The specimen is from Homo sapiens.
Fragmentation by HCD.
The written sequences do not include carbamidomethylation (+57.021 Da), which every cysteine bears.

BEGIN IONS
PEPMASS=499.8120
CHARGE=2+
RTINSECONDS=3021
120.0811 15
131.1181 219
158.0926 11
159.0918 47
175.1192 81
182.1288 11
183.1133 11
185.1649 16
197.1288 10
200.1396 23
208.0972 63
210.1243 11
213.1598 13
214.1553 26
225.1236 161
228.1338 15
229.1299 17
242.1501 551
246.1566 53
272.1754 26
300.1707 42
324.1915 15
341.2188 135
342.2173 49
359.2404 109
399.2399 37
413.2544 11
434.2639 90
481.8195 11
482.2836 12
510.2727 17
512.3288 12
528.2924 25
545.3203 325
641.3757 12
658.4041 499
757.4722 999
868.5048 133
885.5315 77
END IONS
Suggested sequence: LQVLWLAR (0.99)
Mods: none | Chemical formula: C48H79N13O10 | Mass error: +2.2 ppm | Matched intensity: 88% | Bond coverage: 7 of 7
Marked peaks: 158.09 y1-NH3 | 159.09 imm. W | 175.12 y1 | 185.16 int VL-CO | 200.14 int QV-CO | 213.16 int VL | 214.16 a2 | 225.12 b2-NH3 | 228.13 int QV | 229.13 y2-NH3 | 242.15 b2 | 246.16 y2 | 272.18 int LW-CO | 300.17 int LW | 324.19 b3-NH3 | 341.22 b3 | 342.22 y3-NH3 | 359.24 y3 | 399.24 int VLW | 413.25 int LWL | 528.29 y4-NH3 | 545.32 y4 | 641.38 y5-NH3 | 658.40 y5 | 757.47 y6 | 868.50 y7-NH3 | 885.53 y7